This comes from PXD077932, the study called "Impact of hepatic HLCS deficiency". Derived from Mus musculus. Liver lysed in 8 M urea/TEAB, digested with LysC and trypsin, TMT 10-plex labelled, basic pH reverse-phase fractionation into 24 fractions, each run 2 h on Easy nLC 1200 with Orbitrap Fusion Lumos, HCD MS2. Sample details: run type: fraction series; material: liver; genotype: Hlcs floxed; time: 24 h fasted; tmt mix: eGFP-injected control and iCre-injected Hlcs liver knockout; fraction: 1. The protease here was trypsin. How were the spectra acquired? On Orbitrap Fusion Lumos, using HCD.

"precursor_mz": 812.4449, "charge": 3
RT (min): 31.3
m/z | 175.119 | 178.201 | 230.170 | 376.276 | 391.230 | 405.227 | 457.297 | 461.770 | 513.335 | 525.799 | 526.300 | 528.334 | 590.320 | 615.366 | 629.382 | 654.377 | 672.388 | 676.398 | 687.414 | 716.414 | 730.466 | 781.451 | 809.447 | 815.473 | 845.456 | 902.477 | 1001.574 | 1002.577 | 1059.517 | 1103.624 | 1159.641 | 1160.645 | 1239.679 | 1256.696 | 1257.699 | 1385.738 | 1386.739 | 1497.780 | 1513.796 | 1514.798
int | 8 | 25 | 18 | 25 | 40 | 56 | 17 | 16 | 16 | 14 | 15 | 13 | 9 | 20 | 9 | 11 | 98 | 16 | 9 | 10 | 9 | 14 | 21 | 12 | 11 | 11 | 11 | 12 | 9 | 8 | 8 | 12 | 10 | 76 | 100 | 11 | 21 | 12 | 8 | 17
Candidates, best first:
  (+229.16)-GAVASGHLQEPGTSVQTALLNR (0.99)
Molecular formula: C101[13C]4H176N31[15N]O34 | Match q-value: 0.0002 | Protein: Aftiphilin (Aftph, Q80WT5) | Residues: 626-647 | Taxon: Mus musculus | Observed mass: 2434.313 Da
Assigned peaks: 1257.699 = y_12 M+1 | 672.388 = b_6 | 1256.696 = y_12 | 405.227 = b_7^2 | 809.447 = b_7 | 615.366 = b_5 | 230.170 = tag ion | 457.297 = b_3 | 461.770 = b_8^2 | 526.300 = b_9^2 M+1 | 525.799 = b_9^2 | 781.451 = a_7 | 528.334 = b_4 | 815.473 = y_7 | 1002.577 = y_9 M+1 | 1385.738 = y_13 | 1001.574 = y_9 | 902.477 = y_17-17^2 | 654.377 = b_6-18 | 1239.679 = y_12-17 | 590.320 = b_10^2 | 687.414 = y_6 | 1513.796 = y_14 | 175.119 = y_1 | 1159.641 = y_11